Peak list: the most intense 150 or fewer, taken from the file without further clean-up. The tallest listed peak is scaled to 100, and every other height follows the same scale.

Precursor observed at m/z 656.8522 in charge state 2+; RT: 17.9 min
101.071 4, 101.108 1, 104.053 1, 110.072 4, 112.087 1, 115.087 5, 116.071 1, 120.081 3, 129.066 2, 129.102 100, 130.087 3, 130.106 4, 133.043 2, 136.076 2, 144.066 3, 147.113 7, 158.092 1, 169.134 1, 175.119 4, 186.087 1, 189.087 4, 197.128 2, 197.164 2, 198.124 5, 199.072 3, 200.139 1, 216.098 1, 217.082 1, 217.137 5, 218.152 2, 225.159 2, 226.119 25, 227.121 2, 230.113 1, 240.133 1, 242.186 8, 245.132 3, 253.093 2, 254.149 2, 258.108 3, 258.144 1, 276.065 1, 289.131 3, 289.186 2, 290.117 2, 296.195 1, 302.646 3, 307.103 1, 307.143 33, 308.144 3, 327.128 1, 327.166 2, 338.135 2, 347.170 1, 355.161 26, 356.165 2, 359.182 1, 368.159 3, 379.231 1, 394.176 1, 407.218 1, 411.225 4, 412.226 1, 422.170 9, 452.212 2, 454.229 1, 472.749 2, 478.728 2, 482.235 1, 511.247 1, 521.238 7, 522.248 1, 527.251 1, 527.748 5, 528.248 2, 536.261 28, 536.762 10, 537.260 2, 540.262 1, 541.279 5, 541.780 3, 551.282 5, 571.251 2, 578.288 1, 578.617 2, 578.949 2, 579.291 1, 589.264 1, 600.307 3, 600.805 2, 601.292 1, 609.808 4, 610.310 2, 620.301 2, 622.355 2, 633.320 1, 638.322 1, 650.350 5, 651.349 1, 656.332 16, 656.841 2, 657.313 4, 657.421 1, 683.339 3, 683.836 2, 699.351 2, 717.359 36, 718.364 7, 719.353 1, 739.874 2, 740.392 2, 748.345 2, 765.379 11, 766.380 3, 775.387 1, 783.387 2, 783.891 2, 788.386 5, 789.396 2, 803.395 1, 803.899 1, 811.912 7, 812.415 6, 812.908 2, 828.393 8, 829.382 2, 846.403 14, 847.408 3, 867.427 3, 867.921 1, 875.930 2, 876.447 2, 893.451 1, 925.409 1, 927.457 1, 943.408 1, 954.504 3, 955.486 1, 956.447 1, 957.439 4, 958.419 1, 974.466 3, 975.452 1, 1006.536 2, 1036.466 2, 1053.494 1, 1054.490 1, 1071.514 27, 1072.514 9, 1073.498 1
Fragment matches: 101.071 [Q immonium], 101.108 [K immonium], 129.102 [y1-H2O+], 130.087 [y1-NH3+], 130.106 [y1-H2O+ isotope], 133.043 [C(cam) immonium], 147.113 [y1+], 225.159 [b2-NH3+], 242.186 [b2+], 289.131 [y2-H2O+], 290.117 [y2-NH3+], 296.195 [internal-PVV], 307.143 [y2+], 308.144 [y2+ isotope], 355.161 [internal-PQE], 356.165 [internal-PQE isotope], 359.182 [y6++], 411.225 [internal-PVVD], 412.226 [internal-PVVD isotope], 422.170 [y3+], 452.212 [internal-PQEP], 454.229 [internal-QEPV], 478.728 [y8-H2O++], 521.238 [y4+], 527.251 [y9-H2O++], 527.748 [y9-NH3++], 528.248 [y9-NH3++ isotope], 536.261 [y9++], 536.762 [y9++ isotope], 537.260 [y9++ 2nd isotope], 551.282 [internal-PQEPV], 571.251 [internal-PVVDC(cam)], 600.307 [y10++], 600.805 [y10++ isotope], 620.301 [y5+], 650.350 [internal-PQEPVV], 651.349 [internal-PQEPVV isotope], 699.351 [y6-H2O+], 717.359 [y6+], 718.364 [y6+ isotope], 828.393 [y7-H2O+], 829.382 [y7-NH3+], 846.403 [y7+], 847.408 [y7+ isotope], 956.447 [y8-H2O+], 957.439 [y8-NH3+], 974.466 [y8+], 1053.494 [y9-H2O+], 1054.490 [y9-H2O+ isotope], 1071.514 [y9+], 1072.514 [y9+ isotope]
Peptide call: LKPQEPVVDC(cam)K
Est. probability: 99%
Competing matches: none found
Modifications: carbamidomethylation on C10 | Precursor mass error: +3.2 ppm | Matched intensity: 62% | Cleavages seen: 10 of 10 | Precursor neutral mass: 1311.690 Da

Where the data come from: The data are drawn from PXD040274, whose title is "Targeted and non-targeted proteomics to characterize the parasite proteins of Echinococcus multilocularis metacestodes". Species sampled: Echinococcus multilocularis. Experimental condition: material: metacestode vesicle tissue; method: nanoLC C18, Q Exactive, data-dependent label-free. Digestion enzyme: trypsin. Fragmentation technique: HCD.